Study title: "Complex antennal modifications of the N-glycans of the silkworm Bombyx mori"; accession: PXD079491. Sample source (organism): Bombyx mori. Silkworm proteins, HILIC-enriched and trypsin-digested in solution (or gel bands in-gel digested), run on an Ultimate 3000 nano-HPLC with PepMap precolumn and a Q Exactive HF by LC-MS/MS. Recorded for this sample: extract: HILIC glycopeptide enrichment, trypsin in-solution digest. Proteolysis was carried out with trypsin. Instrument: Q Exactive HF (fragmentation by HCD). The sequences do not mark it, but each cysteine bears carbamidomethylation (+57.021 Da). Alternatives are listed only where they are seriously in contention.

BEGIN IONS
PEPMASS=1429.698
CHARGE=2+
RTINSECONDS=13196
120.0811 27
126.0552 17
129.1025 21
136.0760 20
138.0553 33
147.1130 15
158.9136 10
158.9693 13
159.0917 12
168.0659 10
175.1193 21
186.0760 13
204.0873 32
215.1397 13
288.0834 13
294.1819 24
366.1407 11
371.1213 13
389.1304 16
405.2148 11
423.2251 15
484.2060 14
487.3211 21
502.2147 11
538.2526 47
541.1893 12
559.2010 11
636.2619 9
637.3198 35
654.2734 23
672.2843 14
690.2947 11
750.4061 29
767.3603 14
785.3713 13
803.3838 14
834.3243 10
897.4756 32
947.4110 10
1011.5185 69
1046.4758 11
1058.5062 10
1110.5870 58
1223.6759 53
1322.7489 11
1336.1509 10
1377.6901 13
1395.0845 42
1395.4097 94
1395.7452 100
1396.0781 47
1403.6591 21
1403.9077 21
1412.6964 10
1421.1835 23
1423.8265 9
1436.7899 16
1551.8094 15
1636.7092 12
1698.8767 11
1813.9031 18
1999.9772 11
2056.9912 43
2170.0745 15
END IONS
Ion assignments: 147.1130 y1 | 294.1819 y2 | 423.2251 y3 | 538.2526 y4 | 637.3198 y5 | 750.4061 y6 | 897.4756 y7 | 1011.5185 y8 | 1110.5870 y9 | 1223.6759 y10 | 1322.7489 y11 | 1436.7899 y12 | 1551.8094 y13 | 1698.8767 y14 | 1813.9031 y15 | 1999.9772 y17 | 2056.9912 y18 | 2170.0745 y19 | 129.1025 y1-H2O | 405.2148 y3-H2O | 559.2010 b6-NH3 | 672.2843 b7-NH3 | 785.3713 b8-NH3 | 1421.1835 p-NH3 2+ | 215.1397 TL internal | 120.0811 immonium F
Shortlist:
- STNGDTLLGGEDFDNVIVNFLVDEFK (confidence 99%)
Mods: none; Calculated mass: 2857.3658 Da; Matched intensity: 45%; Cleavages seen: 18 of 25; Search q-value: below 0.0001; Organism: Bombyx mori; Stretches of unproven order: S1-L7, G10-E11